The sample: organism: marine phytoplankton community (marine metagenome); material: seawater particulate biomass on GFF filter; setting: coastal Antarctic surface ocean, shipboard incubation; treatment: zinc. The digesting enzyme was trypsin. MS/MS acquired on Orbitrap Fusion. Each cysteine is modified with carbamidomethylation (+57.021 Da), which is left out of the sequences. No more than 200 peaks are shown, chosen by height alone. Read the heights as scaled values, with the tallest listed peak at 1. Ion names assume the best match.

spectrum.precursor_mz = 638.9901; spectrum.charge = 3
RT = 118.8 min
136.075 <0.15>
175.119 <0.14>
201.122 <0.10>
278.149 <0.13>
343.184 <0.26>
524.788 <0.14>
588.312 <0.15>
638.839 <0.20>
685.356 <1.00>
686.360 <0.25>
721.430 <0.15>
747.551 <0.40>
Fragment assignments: 175.119 -> y(1); 343.184 -> y(7)^2; 588.312 -> y(6); 685.356 -> b(7); 686.360 -> b(7) 13C
Putative peptide: TQLAEAAATMEIPPSATGR - toss-up